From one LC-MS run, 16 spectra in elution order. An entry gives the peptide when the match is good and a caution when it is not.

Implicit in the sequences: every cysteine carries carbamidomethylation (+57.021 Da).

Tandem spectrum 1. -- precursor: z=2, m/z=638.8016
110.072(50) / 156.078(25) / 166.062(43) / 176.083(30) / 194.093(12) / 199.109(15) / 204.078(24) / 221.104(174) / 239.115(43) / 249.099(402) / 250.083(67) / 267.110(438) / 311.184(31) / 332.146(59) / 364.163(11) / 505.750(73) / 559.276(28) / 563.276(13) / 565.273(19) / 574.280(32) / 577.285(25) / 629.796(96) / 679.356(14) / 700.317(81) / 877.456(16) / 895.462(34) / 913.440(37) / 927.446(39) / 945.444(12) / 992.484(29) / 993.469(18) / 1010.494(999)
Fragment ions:
110.072  imm. H
199.109  int PT
239.115  a2
249.099  b2-H2O
267.110  b2
311.184  int PGR
332.146  y3
364.163  b3
505.750  y10(2+)
559.276  b5-H2O
563.276  b11-H2O(2+)
565.273  y11-H2O(2+)
574.280  y11(2+)
577.285  b5
629.796  prec-H2O(2+)
700.317  y7
913.440  y9
927.446  b9-H2O
992.484  y10-H2O
993.469  y10-NH3
1010.494  y10
Sequence: EHPGRPPSSPTD
How sure: 90%
Calculated monoisotopic mass: 1275.5844 Da

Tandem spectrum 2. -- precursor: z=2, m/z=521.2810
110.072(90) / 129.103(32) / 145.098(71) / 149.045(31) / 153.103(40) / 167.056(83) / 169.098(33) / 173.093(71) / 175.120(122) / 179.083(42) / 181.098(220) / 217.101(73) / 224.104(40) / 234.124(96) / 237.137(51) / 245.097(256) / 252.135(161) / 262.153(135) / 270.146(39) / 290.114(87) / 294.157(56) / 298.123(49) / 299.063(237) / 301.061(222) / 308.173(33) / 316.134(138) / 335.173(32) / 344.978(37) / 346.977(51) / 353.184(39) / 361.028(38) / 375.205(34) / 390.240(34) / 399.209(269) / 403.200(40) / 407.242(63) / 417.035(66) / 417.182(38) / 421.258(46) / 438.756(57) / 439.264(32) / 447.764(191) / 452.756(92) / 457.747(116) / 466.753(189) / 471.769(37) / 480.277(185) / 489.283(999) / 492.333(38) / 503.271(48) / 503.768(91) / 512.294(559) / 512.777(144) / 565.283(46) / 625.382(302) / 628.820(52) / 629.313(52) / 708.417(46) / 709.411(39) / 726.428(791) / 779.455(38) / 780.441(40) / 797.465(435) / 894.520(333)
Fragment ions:
110.072  imm. H
145.098  int AT-CO
169.098  int PA
173.093  int AT
175.120  y1
181.098  b2-CH4SO
217.101  a2
245.097  b2
252.135  b3-CH4SO
262.153  y2
270.146  int PAT
298.123  b3-H2O
316.134  b3
353.184  b4-CH4SO
399.209  y3
417.182  b4
438.756  y8-H2O(2+)
447.764  y8(2+)
489.283  prec-CH4SO(2+)
512.294  y4
625.382  y5
708.417  y6-H2O
726.428  y6
779.455  y7-H2O
780.441  y7-NH3
797.465  y7
894.520  y8
Sequence: M(+15.99)PATLLHSR
How sure: 99%
Calculated monoisotopic mass: 1040.5437 Da

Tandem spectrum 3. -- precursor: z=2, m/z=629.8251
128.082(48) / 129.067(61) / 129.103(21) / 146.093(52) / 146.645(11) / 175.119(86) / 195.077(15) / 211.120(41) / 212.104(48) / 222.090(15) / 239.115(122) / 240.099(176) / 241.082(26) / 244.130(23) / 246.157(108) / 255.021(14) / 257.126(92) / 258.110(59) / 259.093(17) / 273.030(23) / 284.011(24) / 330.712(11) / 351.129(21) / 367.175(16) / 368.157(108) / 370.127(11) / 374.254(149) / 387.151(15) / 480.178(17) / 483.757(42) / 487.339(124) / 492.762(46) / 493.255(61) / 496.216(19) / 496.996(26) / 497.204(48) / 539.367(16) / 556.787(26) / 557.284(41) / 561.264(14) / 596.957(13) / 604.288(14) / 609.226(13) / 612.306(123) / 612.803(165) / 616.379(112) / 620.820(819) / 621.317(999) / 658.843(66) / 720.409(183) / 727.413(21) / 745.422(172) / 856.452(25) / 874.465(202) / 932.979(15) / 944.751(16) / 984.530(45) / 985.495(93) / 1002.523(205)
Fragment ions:
175.119  y1
239.115  b2-H2O
240.099  b2-NH3
241.082  int EE-H2O
246.157  y2
257.126  b2
258.110  int QE
259.093  int EE
367.175  b3-H2O
368.157  b3-NH3
374.254  y3
387.151  int QEE
487.339  y4
492.762  y8-H2O(2+)
493.255  y8-NH3(2+)
496.216  b4-H2O
497.204  b4-NH3
556.787  y9-H2O(2+)
557.284  y9-NH3(2+)
616.379  y5
620.820  prec-H2O(2+)
621.317  prec-NH3(2+)
727.413  y6-H2O
745.422  y6
856.452  y7-H2O
874.465  y7
985.495  y8-NH3
1002.523  y8
Sequence: QQQEEEIKAR
How sure: 99%
Calculated monoisotopic mass: 1257.6313 Da

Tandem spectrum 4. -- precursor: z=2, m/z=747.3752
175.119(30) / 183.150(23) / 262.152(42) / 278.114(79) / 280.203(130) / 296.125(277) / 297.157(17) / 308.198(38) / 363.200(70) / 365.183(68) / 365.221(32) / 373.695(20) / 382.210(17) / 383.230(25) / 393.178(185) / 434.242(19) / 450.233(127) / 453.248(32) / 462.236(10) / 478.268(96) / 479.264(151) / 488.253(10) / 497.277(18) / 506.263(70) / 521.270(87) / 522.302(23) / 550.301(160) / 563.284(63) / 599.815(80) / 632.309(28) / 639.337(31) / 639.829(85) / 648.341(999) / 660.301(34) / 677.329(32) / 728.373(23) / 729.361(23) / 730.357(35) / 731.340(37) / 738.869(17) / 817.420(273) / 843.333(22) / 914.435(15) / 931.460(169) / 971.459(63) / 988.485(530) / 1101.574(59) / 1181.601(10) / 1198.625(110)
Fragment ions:
175.119  y1
262.152  y2
278.114  b3-H2O
296.125  b3
297.157  int APQ
308.198  int PPL
363.200  y3
365.183  y7-NH3(2+)
365.221  int PPLG
373.695  y7(2+)
382.210  int PLGN
393.178  b4
450.233  y4
453.248  int PLGNA
478.268  a5
479.264  int PPLGN
488.253  b5-H2O
506.263  b5
521.270  y5
550.301  int PPLGNA
563.284  b6
599.815  y12(2+)
632.309  y6-NH3
639.337  y13-H2O(2+)
639.829  y13-NH3(2+)
648.341  y13(2+)
660.301  b7-NH3
677.329  b7
728.373  y7-H2O
729.361  y7-NH3
730.357  b8-H2O
731.340  b8-NH3
817.420  y8
914.435  y9-NH3
931.460  y9
971.459  y10-NH3
988.485  y10
1101.574  y11
1181.601  y12-NH3
1198.625  y12
Sequence: (-17.03)-QSPPLGNAPQASTSR
How sure: 99%
Calculated monoisotopic mass: 1492.7270 Da

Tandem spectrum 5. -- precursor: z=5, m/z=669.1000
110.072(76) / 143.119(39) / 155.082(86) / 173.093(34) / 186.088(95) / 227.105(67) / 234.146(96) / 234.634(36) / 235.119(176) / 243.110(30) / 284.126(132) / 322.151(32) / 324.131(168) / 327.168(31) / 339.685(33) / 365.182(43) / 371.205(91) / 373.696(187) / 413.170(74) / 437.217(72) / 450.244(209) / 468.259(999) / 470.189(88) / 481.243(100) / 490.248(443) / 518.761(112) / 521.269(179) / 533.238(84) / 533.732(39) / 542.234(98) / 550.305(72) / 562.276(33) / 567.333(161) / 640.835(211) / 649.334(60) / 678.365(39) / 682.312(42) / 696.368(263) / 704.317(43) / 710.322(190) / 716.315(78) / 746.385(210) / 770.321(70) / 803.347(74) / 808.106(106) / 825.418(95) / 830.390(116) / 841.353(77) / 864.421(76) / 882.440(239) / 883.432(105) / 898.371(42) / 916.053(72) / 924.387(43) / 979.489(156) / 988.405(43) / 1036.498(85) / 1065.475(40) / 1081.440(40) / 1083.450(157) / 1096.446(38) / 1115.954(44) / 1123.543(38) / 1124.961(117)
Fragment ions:
110.072  imm. H
155.082  int GP
186.088  int GQ
227.105  int PE
234.146  y2
234.634  y4(2+)
235.119  int PH
243.110  int GQG
284.126  int PEG
322.151  int PHS
327.168  y9(3+)
339.685  y6-H2O(2+)
371.205  y3
413.170  int PGEE
450.244  y4-H2O
468.259  y4
481.243  y9-H2O(2+)
490.248  y9(2+)
518.761  y10(2+)
550.305  y5-NH3
562.276  y11(2+)
567.333  y5
678.365  y6-H2O
682.312  y13-NH3(2+)
696.368  y6
825.418  y7
830.390  y16(2+)
864.421  y8-H2O
882.440  y8
979.489  y9
1123.543  y11
Sequence: AHLTCEAGQGIPEGTCHAAQESGPGEEVPHSK
How sure: 90%
Calculated monoisotopic mass: 3340.4837 Da

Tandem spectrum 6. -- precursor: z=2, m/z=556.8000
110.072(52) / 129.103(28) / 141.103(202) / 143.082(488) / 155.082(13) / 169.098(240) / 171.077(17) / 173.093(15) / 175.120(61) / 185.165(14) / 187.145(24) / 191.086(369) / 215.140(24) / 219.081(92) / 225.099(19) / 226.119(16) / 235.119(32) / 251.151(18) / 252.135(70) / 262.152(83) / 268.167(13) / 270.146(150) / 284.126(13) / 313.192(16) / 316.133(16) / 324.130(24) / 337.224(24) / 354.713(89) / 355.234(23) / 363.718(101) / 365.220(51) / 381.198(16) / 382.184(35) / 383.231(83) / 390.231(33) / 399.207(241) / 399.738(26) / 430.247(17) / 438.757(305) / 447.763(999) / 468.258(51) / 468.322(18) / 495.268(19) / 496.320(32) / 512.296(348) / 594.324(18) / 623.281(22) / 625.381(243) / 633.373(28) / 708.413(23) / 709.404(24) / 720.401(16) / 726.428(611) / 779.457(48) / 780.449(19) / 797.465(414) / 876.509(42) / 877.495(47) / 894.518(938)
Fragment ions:
110.072  imm. H
141.103  int PA-CO
155.082  int AT-H2O
169.098  int PA
173.093  int AT
175.120  y1
187.145  int TL-CO
191.086  a2
215.140  int TL
219.081  b2
225.099  int HS
251.151  int LH
252.135  int PAT-H2O
262.152  y2
270.146  int PAT
313.192  y5(2+)
316.133  b3
354.713  y6-H2O(2+)
363.718  y6(2+)
381.198  y3-H2O
382.184  y3-NH3
383.231  int PATL
390.231  y7-H2O(2+)
399.207  y3
438.757  y8-H2O(2+)
447.763  y8(2+)
495.268  y4-NH3
512.296  y4
625.381  y5
633.373  int PATLLH
708.413  y6-H2O
709.404  y6-NH3
726.428  y6
779.457  y7-H2O
797.465  y7
876.509  y8-H2O
877.495  y8-NH3
894.518  y8
Sequence: SMPATLLHSR
How sure: 99%
Calculated monoisotopic mass: 1111.5808 Da

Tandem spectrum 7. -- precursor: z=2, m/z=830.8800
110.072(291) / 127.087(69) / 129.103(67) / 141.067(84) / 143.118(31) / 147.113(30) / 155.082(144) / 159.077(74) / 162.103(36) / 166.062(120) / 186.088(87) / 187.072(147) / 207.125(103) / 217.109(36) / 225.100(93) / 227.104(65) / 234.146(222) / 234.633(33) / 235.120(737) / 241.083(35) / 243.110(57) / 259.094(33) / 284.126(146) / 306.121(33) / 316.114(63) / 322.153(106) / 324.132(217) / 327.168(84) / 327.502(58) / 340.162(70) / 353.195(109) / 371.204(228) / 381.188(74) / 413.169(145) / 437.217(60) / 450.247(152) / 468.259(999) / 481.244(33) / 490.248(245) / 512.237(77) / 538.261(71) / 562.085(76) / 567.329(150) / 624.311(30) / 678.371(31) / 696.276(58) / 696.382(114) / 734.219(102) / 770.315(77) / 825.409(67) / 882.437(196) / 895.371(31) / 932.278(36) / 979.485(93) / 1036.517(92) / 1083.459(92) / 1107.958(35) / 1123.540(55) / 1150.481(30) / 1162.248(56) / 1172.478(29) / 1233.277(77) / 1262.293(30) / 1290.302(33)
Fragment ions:
110.072  imm. H
127.087  int GP-CO
129.103  y1-H2O
147.113  y1
155.082  int GP
159.077  int GE-CO
187.072  int GE
207.125  int PH-CO
225.100  int HS
234.146  y2
235.120  int PH
241.083  int Q(+0.98)E-H2O
259.094  int Q(+0.98)E
284.126  int PGE
316.114  int GEE
322.153  int PHS
353.195  y3-H2O
371.204  y3
413.169  int PGEE
450.247  y4-H2O
468.259  y4
481.244  y9-H2O(2+)
490.248  y9(2+)
512.237  int PGEEV
567.329  y5
825.409  y7
882.437  y8
979.485  y9
1036.517  y10
1123.540  y11
Sequence: HAAQ(+0.98)ESGPGEEVPHSK
How sure: 75%
Alternatives: HAAQESGPGEEVPHSK isolated at M+1, probability 15%

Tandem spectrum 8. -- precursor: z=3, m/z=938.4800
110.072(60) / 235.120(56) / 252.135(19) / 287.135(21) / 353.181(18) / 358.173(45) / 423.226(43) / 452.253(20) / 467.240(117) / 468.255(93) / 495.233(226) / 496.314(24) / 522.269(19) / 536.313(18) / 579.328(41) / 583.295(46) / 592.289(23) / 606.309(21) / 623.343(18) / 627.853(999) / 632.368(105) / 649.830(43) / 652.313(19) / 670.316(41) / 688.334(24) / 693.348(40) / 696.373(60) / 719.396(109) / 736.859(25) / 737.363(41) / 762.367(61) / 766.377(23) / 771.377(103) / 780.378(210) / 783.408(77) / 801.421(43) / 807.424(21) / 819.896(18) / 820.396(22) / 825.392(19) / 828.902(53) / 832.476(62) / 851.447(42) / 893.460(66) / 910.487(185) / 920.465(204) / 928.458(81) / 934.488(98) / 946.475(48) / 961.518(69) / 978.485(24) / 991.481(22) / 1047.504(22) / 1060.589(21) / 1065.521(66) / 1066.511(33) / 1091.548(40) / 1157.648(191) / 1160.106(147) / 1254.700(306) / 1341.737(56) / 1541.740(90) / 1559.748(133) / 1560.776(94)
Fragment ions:
110.072  imm. H
235.120  int HP
287.135  b3
353.181  int PPAS
358.173  b4
423.226  int PPVE
452.253  int PPKE
467.240  a5
495.233  b5
522.269  b10(2+)
536.313  int PPVEI
579.328  y11(2+)
592.289  b6
606.309  b12(2+)
623.343  int PPVEIS
627.853  y12(2+)
632.368  y6
649.830  b13(2+)
693.348  b14(2+)
719.396  y7
736.859  b15(2+)
737.363  b15(2+)+i
771.377  b16-H2O(2+)
780.378  b16(2+)
819.896  b17-H2O(2+)
820.396  b17-NH3(2+)
828.902  b17(2+)
832.476  y8
928.458  b9-H2O
934.488  y19(2+)
946.475  b9
961.518  y9
991.481  b20(2+)
1060.589  y10
1091.548  b22(2+)
1157.648  y11
1160.106  y23(2+)
1254.700  y12
1341.737  y13
1541.740  b16-H2O
1559.748  b16
Sequence: SAQAHPPKEPPASSSSPPVEISPSTSLK
How sure: 90%
Calculated monoisotopic mass: 2812.4243 Da

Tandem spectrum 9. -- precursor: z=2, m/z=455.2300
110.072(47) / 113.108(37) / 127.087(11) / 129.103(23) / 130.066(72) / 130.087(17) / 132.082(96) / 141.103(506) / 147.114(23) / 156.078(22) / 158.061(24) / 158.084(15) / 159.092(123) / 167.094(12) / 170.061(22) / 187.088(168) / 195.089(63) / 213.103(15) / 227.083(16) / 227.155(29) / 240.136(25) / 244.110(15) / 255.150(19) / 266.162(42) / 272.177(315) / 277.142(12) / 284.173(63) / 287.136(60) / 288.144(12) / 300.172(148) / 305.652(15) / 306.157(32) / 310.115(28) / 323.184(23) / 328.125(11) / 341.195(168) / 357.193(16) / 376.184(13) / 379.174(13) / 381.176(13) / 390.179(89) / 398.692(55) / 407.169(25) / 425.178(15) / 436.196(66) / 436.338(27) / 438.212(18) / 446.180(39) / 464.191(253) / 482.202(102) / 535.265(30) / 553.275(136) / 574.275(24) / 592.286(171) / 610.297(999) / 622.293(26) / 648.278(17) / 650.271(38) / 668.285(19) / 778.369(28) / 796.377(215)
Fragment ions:
110.072  imm. H
129.103  y1-H2O
130.087  y1-NH3
147.114  y1
159.092  imm. W
167.094  int GH-CO
195.089  int GH
244.110  int WG
266.162  y2-H2O
272.177  a2
277.142  y5(2+)
284.173  y2
300.172  b2
305.652  y6(2+)
310.115  int DGH
323.184  y3-H2O
341.195  y3
357.193  b3
390.179  y7-NH3(2+)
398.692  y7(2+)
407.169  int PDGH
438.212  y4-H2O
535.265  y5-H2O
553.275  y5
592.286  y6-H2O
610.297  y6
778.369  y7-H2O
796.377  y7
Sequence: LWGPDGHK
How sure: 90%
Calculated monoisotopic mass: 908.4505 Da

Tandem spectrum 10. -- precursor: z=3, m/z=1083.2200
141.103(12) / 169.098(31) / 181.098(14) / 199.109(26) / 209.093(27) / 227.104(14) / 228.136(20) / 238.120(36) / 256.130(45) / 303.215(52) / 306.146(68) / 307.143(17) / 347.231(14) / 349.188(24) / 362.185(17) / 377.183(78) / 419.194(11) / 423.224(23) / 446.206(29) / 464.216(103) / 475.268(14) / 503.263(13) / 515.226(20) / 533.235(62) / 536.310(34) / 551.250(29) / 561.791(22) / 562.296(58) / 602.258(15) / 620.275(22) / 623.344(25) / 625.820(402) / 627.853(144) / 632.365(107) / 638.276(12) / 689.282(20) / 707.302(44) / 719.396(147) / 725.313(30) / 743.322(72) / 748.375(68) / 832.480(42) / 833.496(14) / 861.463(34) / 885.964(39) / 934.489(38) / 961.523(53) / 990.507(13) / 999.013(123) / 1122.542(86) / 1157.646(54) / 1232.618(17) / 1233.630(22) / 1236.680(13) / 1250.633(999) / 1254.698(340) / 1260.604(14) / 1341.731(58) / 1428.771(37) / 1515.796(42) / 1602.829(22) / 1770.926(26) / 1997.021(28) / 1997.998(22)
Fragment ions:
238.120  int PAS-H2O
256.130  int PAS
347.231  y3
423.224  int PPVE
536.310  int PPVEI
623.344  int PPVEIS
627.853  y12(2+)
632.365  y6
719.396  y7
832.480  y8
885.964  y18(2+)
934.489  y19(2+)
961.523  y9
990.507  y20-NH3(2+)
999.013  y20(2+)
1157.646  y11
1236.680  y12-H2O
1254.698  y12
1341.731  y13
1428.771  y14
1515.796  y15
1602.829  y16
1770.926  y18
1997.021  y20
Sequence: LSAYSAQAHPPKEPPASSSSPPVEISPSTSLK
How sure: 90%
Calculated monoisotopic mass: 3246.6408 Da

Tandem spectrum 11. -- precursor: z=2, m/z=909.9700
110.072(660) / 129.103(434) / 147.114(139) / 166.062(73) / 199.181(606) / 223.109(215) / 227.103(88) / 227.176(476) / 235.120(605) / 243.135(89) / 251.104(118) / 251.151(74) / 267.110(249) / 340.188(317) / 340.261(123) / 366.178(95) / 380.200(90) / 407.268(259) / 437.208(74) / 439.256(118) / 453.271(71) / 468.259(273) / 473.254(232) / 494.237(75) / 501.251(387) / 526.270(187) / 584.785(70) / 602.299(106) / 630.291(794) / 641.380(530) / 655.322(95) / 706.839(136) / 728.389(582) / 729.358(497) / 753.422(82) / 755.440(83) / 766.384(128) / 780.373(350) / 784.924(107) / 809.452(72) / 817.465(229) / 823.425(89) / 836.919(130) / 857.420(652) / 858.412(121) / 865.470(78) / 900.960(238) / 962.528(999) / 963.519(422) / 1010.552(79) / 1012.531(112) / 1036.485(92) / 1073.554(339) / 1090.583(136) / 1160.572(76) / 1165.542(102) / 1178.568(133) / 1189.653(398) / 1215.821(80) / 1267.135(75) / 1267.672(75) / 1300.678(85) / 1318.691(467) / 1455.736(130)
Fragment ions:
110.072  imm. H
129.103  y1-H2O
147.114  y1
223.109  a2
235.120  int PH
251.104  b2
251.151  int LH
267.110  int HE
366.178  int HEV
407.268  y3
473.254  y8-NH3(2+)
494.237  int HEVQ
501.251  b4
602.299  a5
630.291  b5
641.380  y5
706.839  b12(2+)
728.389  y12(2+)
729.358  b6
780.373  b13(2+)
784.924  y13(2+)
836.919  b14(2+)
857.420  b7
865.470  y7
900.960  prec-H2O(2+)
962.528  y8
1073.554  y9-NH3
1090.583  y9
1178.568  b10
1189.653  y10
1300.678  y11-H2O
1318.691  y11
Sequence: SYLHEVQPHSPHFLK
How sure: 99%
Calculated monoisotopic mass: 1817.9213 Da

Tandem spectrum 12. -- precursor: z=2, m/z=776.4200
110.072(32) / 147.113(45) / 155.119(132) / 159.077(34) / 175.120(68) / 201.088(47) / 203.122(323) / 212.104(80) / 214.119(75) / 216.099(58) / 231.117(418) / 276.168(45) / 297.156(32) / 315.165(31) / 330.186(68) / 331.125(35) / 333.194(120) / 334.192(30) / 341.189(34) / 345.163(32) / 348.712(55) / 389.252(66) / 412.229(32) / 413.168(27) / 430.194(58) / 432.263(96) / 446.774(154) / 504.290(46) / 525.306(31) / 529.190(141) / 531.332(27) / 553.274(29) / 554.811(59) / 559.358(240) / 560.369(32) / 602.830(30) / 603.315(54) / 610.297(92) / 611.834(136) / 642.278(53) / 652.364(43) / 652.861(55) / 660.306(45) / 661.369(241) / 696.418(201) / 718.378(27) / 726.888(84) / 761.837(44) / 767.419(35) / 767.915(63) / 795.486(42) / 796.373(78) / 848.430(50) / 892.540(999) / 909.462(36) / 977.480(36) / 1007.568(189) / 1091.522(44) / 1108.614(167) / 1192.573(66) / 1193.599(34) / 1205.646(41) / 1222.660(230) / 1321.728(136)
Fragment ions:
110.072  imm. H
175.120  y1
203.122  a2
214.119  int VN
216.099  int NT
231.117  b2
276.168  y2
297.156  int VNT-H2O
315.165  int VNT
330.186  b3
331.125  int NTD
345.163  int MVN
389.252  y3
430.194  int VNTD
446.774  y8(2+)
504.290  y9(2+)
554.811  y10(2+)
559.358  y5
602.830  y11-H2O(2+)
603.315  y11-NH3(2+)
611.834  y11(2+)
652.364  y12-H2O(2+)
652.861  y12-NH3(2+)
660.306  b6
661.369  y12(2+)
696.418  y6
718.378  y13-NH3(2+)
726.888  y13(2+)
767.419  prec-H2O(2+)
767.915  prec-NH3(2+)
795.486  y7
892.540  y8
1007.568  y9
1108.614  y10
1222.660  y11
1321.728  y12
Sequence: VMVNTDPVHGLLTR
How sure: 99%
Calculated monoisotopic mass: 1550.8239 Da
Looks chimeric with: ASAETNEDMAVVWK, 2+, precursor 775.86. Ions: y1 147.113, b2 159.077, y2 333.194, y3 432.263, y4 531.332, y8 977.480, y9 1091.522, y10 1192.573

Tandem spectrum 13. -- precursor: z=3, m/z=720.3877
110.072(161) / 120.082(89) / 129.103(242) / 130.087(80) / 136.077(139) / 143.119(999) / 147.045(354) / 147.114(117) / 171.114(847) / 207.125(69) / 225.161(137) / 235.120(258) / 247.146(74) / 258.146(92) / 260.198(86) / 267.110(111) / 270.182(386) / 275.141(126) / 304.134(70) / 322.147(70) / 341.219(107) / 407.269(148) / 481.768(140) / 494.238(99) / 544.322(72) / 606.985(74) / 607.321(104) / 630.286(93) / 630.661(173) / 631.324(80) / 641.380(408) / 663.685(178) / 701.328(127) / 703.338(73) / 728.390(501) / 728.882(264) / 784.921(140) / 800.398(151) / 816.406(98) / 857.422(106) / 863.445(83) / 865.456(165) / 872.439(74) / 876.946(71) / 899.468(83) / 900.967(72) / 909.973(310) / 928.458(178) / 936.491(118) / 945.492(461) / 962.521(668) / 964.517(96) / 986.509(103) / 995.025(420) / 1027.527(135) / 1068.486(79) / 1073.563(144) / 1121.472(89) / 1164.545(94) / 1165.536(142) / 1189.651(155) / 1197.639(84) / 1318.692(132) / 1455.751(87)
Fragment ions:
110.072  imm. H
120.082  imm. F
129.103  y1-H2O
130.087  y1-NH3
136.077  imm. Y
143.119  a2
147.114  y1
171.114  b2
207.125  int PH-CO
235.120  int PH
258.146  int VAS
260.198  y2
267.110  int HE
270.182  b3
341.219  b4
407.269  y3
481.768  y8(2+)
494.238  int HEVQ
544.322  y4
630.661  y16(3+)
641.380  y5
663.685  y17(3+)
703.338  int PHSPHF
728.390  y12(2+)
784.921  y13(2+)
876.946  b16(2+)
900.967  y15-H2O(2+)
909.973  y15(2+)
936.491  y16-H2O(2+)
945.492  y16(2+)
962.521  y8
986.509  y17-NH3(2+)
995.025  y17(2+)
1073.563  y9-NH3
1189.651  y10
1197.639  b11
1318.692  y11
1455.751  y12
Sequence: AVVASYLHEVQPHSPHFLK
How sure: 99%
Calculated monoisotopic mass: 2158.1324 Da

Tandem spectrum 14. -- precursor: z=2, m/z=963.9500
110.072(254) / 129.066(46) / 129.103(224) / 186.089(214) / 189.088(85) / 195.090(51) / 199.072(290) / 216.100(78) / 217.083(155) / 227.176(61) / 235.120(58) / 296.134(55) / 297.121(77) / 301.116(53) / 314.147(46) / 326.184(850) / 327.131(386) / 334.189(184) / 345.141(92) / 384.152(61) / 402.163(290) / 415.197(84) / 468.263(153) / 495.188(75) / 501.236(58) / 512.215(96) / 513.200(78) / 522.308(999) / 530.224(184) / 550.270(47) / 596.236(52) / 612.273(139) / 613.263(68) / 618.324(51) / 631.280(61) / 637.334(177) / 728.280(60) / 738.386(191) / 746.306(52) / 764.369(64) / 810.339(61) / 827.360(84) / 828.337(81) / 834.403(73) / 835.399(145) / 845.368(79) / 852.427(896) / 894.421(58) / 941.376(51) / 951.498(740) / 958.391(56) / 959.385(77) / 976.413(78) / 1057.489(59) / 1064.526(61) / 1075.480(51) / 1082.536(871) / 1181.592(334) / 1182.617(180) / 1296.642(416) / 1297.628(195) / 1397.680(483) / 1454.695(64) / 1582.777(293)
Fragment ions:
110.072  imm. H
186.089  int QG
189.088  a2
195.090  int HG
199.072  b2-H2O
216.100  int NT
217.083  b2
314.147  int QGQ
326.184  y3
327.131  b3-H2O
334.189  int PVH
345.141  b3
384.152  b4-H2O
402.163  b4
415.197  int TQGQ
512.215  b5-H2O
513.200  b5-NH3
522.308  y5
530.224  b5
613.263  b6-H2O
631.280  b6
637.334  y6
728.280  b7-H2O
738.386  y7
746.306  b7
827.360  b8-H2O
828.337  b8-NH3
835.399  y8-NH3
845.368  b8
852.427  y8
951.498  y9
958.391  b9-H2O
959.385  b9-NH3
976.413  b9
1064.526  y10-H2O
1075.480  b10
1082.536  y10
1181.592  y11
1296.642  y12
1397.680  y13
1582.777  y15
Sequence: DTQGQTDVMVNTDPVHGL
How sure: 99%
Calculated monoisotopic mass: 1925.8789 Da

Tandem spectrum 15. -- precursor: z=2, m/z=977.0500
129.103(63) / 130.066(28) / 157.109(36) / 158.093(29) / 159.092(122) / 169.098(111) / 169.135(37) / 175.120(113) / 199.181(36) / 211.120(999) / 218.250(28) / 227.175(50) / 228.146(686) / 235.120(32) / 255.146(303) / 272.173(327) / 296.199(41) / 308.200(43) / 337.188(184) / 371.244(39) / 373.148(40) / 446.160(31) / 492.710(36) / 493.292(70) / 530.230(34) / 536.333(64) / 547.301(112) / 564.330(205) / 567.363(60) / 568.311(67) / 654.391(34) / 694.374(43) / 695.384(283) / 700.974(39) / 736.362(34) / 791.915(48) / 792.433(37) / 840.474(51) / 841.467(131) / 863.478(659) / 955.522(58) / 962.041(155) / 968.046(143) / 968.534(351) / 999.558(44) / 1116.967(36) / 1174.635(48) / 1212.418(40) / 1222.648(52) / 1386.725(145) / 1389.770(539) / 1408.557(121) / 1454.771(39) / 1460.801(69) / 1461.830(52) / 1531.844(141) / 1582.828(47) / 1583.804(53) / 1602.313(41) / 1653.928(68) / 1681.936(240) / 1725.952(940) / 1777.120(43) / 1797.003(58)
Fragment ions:
157.109  y1-H2O
158.093  y1-NH3
159.092  imm. W
169.098  int PA
175.120  y1
211.120  b2-NH3
228.146  b2
255.146  y2-NH3
272.173  y2
296.199  int PVV
308.200  int PPL
337.188  int PPAA
371.244  y3
493.292  b5
536.333  a6
547.301  b6-NH3
564.330  b6
567.363  y5
654.391  y6
695.384  y12(2+)
791.915  b15(2+)
840.474  y7
841.467  b16(2+)
863.478  y16(2+)
968.046  prec-H2O(2+)
968.534  prec-NH3(2+)
999.558  b10
1386.725  b13
1389.770  y12
1460.801  y13
1531.844  y14
1582.828  b15
1653.928  a16
1681.936  b16
1725.952  y16
Sequence: ARPPAAPPLQNWSPVVPR
How sure: 99%
Calculated monoisotopic mass: 1952.0744 Da

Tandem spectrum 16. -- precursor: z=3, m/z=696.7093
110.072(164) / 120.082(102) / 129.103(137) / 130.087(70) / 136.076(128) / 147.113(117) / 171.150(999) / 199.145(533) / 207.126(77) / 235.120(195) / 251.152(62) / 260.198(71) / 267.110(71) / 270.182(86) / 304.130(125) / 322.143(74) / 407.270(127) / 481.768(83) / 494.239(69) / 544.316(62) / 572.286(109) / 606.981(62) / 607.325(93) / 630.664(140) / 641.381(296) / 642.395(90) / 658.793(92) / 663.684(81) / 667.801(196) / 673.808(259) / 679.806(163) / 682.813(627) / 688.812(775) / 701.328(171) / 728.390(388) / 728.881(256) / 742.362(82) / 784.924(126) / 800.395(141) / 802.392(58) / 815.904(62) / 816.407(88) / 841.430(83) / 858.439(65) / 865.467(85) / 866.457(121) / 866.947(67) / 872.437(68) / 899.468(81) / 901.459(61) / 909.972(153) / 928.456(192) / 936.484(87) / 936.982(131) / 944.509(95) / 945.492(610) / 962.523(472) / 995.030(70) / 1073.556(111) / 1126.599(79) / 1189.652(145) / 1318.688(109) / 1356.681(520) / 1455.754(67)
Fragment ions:
110.072  imm. H
120.082  imm. F
129.103  y1-H2O
130.087  y1-NH3
136.076  imm. Y
147.113  y1
171.150  a2
199.145  b2
207.126  int PH-CO
235.120  int PH
251.152  int LH
260.198  y2
267.110  int HE
270.182  b3
304.130  int ASY-H2O
322.143  int ASY
407.270  y3
481.768  y8(2+)
494.239  int HEVQ
606.981  y15(3+)
630.664  y16(3+)
641.381  y5
663.684  y17(3+)
784.924  y13(2+)
841.430  b15(2+)
865.467  y7
866.457  y14(2+)
899.468  b8
901.459  y15-NH3(2+)
909.972  y15(2+)
936.484  y16-H2O(2+)
936.982  y16-NH3(2+)
944.509  y8-H2O
945.492  y16(2+)
962.523  y8
995.030  y17(2+)
1073.556  y9-NH3
1126.599  b10
1189.652  y10
1318.688  y11
1455.754  y12
Sequence: VVASYLHEVQPHSPHFLK
How sure: 99%
Calculated monoisotopic mass: 2087.0952 Da

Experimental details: The sample analysed here came from Homo sapiens. Method used for fragmentation: HCD.